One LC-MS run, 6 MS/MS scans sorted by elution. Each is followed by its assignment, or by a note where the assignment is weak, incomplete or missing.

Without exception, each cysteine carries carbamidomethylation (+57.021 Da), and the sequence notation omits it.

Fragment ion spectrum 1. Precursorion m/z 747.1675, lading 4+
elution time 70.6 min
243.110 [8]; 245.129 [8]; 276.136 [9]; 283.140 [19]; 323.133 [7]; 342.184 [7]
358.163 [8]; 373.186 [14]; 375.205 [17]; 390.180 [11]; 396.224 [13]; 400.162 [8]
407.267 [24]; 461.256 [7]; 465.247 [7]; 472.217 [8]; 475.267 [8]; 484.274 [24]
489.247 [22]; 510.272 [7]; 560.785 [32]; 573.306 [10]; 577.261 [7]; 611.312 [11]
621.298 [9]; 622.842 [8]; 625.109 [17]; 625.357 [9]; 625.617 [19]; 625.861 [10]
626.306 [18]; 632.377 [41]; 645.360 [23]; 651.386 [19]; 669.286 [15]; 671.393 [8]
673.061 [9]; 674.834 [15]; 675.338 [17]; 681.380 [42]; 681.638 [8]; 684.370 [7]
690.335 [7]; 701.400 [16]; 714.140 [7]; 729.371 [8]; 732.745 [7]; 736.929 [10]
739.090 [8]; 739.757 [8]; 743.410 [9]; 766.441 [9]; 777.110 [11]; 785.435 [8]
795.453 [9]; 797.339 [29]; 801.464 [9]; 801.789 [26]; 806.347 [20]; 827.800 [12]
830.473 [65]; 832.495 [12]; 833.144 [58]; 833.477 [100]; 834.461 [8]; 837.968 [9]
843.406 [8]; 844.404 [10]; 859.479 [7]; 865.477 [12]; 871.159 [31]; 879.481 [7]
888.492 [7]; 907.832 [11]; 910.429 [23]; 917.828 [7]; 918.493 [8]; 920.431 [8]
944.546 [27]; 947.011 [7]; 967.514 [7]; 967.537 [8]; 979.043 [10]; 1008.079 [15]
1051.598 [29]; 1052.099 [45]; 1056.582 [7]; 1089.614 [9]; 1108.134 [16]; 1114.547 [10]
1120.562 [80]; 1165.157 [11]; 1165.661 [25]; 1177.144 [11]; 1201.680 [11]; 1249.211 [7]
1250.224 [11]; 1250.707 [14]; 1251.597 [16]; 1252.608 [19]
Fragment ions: 407.267 is y3 +FIK, 632.377 is y5 +PQ, 830.473 is y7 +PT, 967.537 is y8 +H, 484.274 is y8++, 837.968 is y15++, 1008.079 is y18++ +QLV, 1051.598 is y19++ +S, 701.400 is y19+++, 1108.134 is y20++ +L, 739.090 is y20+++, 1165.157 is y21++ +N, 777.110 is y21+++, 1249.211 is y23++ +PA, 833.144 is y23+++, 871.159 is y24+++ +N, 375.205 is b3 +VFQ, 489.247 is b4 +N, 785.435 is b22+++, 475.267 is y8-H2O++, 645.360 is y12-H2O++, 472.217 is b4-NH3, 283.140 is internal NPA, 373.186 is internal PQF, 390.180 is internal FQN, 396.224 is internal PANL, 611.312 is internal PANLSQ, 684.370 is internal PTPQFI, 833.477 is y23+++ iso1, 1052.099 is y19++ iso1, 1165.661 is y21++ iso1
Putative peptide: VFQNPANLSQLVNRPALGVHPTPQFIK [highly likely]
Cleavages seen: 11 of 26 | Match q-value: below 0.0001

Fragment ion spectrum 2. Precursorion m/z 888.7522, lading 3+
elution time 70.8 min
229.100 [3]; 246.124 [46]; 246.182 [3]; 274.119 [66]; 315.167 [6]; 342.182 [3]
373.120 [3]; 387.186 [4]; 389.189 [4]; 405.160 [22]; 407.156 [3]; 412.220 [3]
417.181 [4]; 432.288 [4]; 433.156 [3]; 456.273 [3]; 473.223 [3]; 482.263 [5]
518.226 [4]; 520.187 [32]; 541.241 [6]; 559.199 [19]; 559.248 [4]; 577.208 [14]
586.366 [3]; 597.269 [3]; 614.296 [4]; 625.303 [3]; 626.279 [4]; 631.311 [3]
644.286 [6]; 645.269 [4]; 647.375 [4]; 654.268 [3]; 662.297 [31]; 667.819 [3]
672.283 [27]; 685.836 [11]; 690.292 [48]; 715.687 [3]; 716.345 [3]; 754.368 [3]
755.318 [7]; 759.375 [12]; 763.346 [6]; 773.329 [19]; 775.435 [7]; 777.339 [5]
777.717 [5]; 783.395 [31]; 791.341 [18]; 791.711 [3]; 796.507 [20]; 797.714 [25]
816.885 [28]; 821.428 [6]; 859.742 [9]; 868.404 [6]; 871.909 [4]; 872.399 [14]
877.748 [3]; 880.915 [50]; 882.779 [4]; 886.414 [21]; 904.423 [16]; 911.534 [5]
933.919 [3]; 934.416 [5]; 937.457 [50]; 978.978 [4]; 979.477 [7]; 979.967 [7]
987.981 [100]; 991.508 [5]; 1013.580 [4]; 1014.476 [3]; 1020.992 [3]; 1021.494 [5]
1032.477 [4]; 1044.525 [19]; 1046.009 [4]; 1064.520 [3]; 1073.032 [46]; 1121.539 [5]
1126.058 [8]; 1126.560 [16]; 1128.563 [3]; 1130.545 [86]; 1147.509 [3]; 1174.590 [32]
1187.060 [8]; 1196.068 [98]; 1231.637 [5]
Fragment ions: 246.182 is y2 +VK, 647.375 is y6, 775.435 is y7 +Q, 991.508 is y9 +SE, 1128.563 is y10 +H, 685.836 is y12++ +NQ, 759.375 is y13++ +F, 816.885 is y14++ +D, 880.915 is y15++ +Q, 937.457 is y16++ +I, 987.981 is y17++ +T, 1044.525 is y18++ +L, 1073.032 is y19++ +G, 1130.545 is y20++ +D, 1196.068 is y21++ +M, 797.714 is y21+++, 859.742 is y22+++ +W, 274.119 is b2 +SW, 405.160 is b3 +M, 520.187 is b4 +D, 577.208 is b5 +G, 690.292 is b6 +L, 791.341 is b7 +T, 904.423 is b8 +I, 1032.477 is b9 +Q, 1147.509 is b10 +D, 871.909 is y15-H2O++, 872.399 is y15-NH3++, 978.978 is y17-H2O++, 979.477 is y17-NH3++, 1064.520 is y19-NH3++, 1121.539 is y20-H2O++, 1187.060 is y21-H2O++, 559.199 is b5-H2O, 672.283 is b6-H2O, 773.329 is b7-H2O, 886.414 is b8-H2O, 1014.476 is b9-H2O, 246.124 is a2, 662.297 is a6, 763.346 is a7, 387.186 is internal DGLT, 417.181 is internal MDGL, 433.156 is internal WMD
Putative peptide: SWMDGLTIQDFNQHSEQNTSVVK [almost certain]
Cleavages seen: 16 of 22 | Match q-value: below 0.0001

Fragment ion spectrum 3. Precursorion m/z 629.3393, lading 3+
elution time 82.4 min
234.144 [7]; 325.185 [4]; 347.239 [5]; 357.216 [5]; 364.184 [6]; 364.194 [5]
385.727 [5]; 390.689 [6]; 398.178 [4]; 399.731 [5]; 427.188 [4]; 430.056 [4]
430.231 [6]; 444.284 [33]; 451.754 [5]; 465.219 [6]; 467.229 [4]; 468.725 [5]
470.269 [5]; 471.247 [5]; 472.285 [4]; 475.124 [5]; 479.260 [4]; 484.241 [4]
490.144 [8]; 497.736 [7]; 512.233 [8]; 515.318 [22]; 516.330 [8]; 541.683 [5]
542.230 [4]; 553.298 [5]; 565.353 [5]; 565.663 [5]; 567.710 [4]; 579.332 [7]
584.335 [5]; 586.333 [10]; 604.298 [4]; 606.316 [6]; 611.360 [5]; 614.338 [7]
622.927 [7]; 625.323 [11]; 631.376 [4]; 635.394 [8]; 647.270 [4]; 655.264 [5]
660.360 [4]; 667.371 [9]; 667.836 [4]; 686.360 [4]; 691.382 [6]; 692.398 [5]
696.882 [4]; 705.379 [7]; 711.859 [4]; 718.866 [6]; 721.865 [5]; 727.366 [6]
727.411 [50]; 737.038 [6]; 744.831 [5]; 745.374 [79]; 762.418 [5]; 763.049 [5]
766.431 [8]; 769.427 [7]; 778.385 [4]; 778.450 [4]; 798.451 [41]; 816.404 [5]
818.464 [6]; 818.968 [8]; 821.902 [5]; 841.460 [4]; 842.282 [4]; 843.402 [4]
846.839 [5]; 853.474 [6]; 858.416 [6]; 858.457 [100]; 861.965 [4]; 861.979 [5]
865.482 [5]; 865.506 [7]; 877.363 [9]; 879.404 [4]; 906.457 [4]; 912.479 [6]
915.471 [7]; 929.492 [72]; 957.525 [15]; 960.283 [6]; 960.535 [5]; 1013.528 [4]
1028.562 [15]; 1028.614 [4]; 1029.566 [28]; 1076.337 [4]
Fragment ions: 234.144 is y2 +SK, 444.284 is y4 +PI, 515.318 is y5 +A, 745.374 is y7 +DD, 858.457 is y8 +L, 957.525 is y9 +V, 479.260 is y9++, 705.379 is y13++, 818.464 is y15++ +LL, 861.979 is y16++ +S, 364.184 is b3 +YSL, 614.338 is b5 +LH, 727.411 is b6 +L, 798.451 is b7 +A, 399.731 is b7++, 929.492 is b8 +M, 1028.562 is b9 +V, 686.360 is b12++ +LDD, 721.865 is b13++ +A, 727.366 is y7-H2O, 470.269 is y9-H2O++, 853.474 is y16-NH3++, 586.333 is a5, 818.968 is y15++ iso1
Putative peptide: YSLLHLAMVLDDAPISK [almost certain]
Cleavages seen: 13 of 16 | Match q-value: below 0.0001

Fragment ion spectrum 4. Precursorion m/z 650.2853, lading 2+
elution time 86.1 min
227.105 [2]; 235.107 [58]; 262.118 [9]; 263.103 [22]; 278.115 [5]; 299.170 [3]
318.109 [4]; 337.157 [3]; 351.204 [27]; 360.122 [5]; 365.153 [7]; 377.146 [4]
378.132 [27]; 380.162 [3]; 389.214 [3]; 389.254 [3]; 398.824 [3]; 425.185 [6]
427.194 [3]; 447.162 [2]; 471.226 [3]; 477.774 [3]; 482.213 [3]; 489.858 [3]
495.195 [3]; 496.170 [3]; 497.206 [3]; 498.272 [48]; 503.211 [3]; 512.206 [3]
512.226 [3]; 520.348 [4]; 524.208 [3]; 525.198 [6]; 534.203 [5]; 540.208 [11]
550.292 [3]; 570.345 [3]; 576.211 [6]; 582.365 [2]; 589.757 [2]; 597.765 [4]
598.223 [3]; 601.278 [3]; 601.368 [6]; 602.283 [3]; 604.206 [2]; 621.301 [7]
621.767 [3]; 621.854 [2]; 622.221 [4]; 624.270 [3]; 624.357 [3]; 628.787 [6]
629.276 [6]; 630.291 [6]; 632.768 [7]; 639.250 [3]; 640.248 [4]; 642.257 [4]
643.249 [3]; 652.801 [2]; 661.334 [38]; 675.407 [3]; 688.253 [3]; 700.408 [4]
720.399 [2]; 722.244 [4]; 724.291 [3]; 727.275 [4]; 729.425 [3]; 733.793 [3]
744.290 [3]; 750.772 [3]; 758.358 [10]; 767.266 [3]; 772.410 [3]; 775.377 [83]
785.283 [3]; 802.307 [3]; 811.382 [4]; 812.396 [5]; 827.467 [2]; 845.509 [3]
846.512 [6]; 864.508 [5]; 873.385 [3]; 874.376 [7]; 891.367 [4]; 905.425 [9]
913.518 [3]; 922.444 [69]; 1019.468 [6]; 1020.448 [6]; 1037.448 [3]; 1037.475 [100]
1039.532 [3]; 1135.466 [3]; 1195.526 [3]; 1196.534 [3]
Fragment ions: 351.204 is y3 +GFK, 498.272 is y4 +F, 661.334 is y5 +Y, 775.377 is y6 +N, 922.444 is y7 +F, 1037.475 is y8 +D, 263.103 is b2 +DF, 378.132 is b3 +D, 525.198 is b4 +F, 639.250 is b5 +N, 802.307 is b6 +Y, 758.358 is y6-NH3, 905.425 is y7-NH3, 1019.468 is y8-H2O, 1020.448 is y8-NH3, 360.122 is b3-H2O, 622.221 is b5-NH3, 785.283 is b6-NH3, 1135.466 is b9-H2O, 235.107 is a2, 497.206 is a4, 262.118 is internal FN, 278.115 is internal NY, 377.146 is internal DFN, 425.185 is internal FNY, 540.208 is internal DFNY
Putative peptide: DFDFNYFGFK [almost certain]
Cleavages seen: 6 of 9 | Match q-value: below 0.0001

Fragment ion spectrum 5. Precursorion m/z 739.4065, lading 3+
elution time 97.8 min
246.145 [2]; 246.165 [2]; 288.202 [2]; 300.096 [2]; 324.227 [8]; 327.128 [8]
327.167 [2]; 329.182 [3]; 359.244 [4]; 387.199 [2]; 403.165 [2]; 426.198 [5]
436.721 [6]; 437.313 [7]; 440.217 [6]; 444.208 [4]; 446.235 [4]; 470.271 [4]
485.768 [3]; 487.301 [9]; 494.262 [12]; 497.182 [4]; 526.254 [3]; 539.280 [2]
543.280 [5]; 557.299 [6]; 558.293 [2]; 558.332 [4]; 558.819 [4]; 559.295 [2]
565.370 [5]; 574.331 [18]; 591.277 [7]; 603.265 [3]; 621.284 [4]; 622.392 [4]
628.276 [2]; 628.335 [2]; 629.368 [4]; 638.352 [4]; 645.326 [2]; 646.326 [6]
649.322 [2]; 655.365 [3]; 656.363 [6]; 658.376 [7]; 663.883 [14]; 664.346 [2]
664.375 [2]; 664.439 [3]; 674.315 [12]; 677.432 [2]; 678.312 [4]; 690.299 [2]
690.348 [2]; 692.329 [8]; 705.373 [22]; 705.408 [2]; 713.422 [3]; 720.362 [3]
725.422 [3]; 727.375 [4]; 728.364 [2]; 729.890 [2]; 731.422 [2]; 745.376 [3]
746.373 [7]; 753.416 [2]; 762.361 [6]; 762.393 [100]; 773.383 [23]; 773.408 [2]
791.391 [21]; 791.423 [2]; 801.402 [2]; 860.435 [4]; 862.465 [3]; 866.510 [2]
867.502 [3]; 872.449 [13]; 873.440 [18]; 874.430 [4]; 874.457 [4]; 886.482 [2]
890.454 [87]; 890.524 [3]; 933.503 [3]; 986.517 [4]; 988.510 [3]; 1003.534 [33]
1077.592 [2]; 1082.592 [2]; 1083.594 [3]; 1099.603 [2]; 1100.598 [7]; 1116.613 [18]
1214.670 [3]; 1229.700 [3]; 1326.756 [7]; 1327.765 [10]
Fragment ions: 359.244 is y3 +LAR, 487.301 is y4 +Q, 574.331 is y5 +S, 705.373 is y6 +M, 762.393 is y7 +G, 1003.534 is y9 +LQ, 1116.613 is y10 +L, 558.819 is y10++, 1229.700 is y11 +I, 663.883 is y12++ +P, 713.422 is y13++ +V, 591.277 is b5, 692.329 is b6 +T, 791.391 is b7 +V, 890.454 is b8 +V, 1100.598 is b10 +PI, 1326.756 is b12 +LL, 470.271 is y4-NH3, 557.299 is y5-NH3, 745.376 is y7-NH3, 436.721 is y8-H2O++, 986.517 is y9-NH3, 1099.603 is y10-NH3, 655.365 is y12-NH3++, 674.315 is b6-H2O, 773.383 is b7-H2O, 872.449 is b8-H2O, 873.440 is b8-NH3, 1082.592 is b10-H2O, 862.465 is a8, 324.227 is internal PIL, 329.182 is internal QTV, 437.313 is internal PILL, 444.208 is internal DQTV, 565.370 is internal PILLQ, 622.392 is internal PILLQG, 1327.765 is b12 iso1
Putative peptide: AYLDQTVVPILLQGMSQLAR [about even] or AYLDQTVVPILLQGMSQIAR [about even]
Mass alone cannot separate the I and L versions.

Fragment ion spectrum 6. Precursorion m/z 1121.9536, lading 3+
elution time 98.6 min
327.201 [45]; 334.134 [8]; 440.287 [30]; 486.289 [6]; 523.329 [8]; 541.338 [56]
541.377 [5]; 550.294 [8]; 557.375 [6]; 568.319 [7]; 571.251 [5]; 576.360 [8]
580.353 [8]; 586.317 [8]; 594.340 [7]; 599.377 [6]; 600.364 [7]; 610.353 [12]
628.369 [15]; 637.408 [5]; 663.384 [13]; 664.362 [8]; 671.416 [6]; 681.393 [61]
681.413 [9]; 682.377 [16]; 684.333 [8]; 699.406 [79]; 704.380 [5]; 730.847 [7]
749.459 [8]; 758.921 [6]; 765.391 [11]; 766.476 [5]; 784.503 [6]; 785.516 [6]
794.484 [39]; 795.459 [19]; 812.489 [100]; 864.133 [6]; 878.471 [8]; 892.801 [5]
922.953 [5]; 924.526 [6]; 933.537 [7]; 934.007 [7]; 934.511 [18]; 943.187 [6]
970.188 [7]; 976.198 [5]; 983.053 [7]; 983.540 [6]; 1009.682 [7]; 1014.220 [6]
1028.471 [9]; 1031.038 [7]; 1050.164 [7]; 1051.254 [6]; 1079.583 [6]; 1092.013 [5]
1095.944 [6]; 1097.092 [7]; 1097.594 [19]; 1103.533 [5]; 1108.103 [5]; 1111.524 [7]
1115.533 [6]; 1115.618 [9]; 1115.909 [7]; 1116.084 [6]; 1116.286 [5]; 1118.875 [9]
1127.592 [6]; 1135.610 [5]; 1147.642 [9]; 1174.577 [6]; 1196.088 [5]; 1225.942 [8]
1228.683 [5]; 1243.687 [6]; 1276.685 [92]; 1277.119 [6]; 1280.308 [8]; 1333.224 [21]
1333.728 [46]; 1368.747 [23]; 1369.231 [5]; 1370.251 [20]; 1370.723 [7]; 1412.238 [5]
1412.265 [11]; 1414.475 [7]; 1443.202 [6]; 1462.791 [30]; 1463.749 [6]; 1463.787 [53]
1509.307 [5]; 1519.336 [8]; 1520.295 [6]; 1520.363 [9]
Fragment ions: 983.053 is y19++, 1097.092 is y21++ +NN, 1276.685 is y24++ +PYV, 1333.224 is y25++ +L, 1368.747 is y26++ +A, 1412.265 is y27++ +S, 1462.791 is y28++ +T, 1519.336 is y29++ +I, 327.201 is b3 +NVL, 440.287 is b4 +I, 541.338 is b5 +T, 628.369 is b6 +S, 699.406 is b7 +A, 812.489 is b8 +L, 523.329 is b5-H2O, 610.353 is b6-H2O, 681.393 is b7-H2O, 682.377 is b7-NH3, 794.484 is b8-H2O, 795.459 is b8-NH3, 1116.286 is prec-NH3+++, 1333.728 is y25++ iso1
Putative peptide: NVLITSALPYVNNVPHLGNLIGSLLSADVFGR [highly likely]
Cleavages seen: 8 of 31 | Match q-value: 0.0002

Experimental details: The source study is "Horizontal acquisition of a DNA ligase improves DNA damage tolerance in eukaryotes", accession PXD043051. Species sampled: Adineta vaga. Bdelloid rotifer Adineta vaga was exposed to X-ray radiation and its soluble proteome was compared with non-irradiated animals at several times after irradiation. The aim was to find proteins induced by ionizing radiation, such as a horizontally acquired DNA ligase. Experimental condition: material: whole animal soluble protein extract. Enzyme used for proteolysis: trypsin. Acquisition was done on timsTOF Pro.